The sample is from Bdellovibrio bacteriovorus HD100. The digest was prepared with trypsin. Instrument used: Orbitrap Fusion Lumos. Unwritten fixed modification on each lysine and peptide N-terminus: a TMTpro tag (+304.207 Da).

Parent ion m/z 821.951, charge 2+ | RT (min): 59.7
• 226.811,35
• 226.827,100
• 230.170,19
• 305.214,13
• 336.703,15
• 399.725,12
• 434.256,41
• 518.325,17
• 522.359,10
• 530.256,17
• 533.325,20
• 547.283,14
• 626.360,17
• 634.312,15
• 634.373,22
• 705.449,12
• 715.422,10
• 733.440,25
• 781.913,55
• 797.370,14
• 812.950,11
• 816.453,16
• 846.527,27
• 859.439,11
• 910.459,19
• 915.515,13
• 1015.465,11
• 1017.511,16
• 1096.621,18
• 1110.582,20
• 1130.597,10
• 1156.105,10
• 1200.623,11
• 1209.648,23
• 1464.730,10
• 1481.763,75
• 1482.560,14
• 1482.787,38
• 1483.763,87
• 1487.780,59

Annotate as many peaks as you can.
547.283 y5
634.312 y6
797.370 y7
910.459 y8
1110.582 y10
1209.648 y11
434.256 b1
533.325 b2
634.373 b3
733.440 b4
846.527 b5
1096.621 b7
530.256 y5-NH3
715.422 b4-H2O
705.449 a4
812.950 parent-H2O++
305.214 whole tag

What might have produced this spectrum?
EVTVLYSPSSTR [almost certain]

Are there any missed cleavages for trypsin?
Zero missed sites.

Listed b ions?
b1, b2, b3, b4, b5 and b7.

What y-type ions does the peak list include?
y5, y6, y7, y8, y10 and y11.

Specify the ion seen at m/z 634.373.
m/z 634.373, ion b3, the first 3 residues (EVT), charge 1+.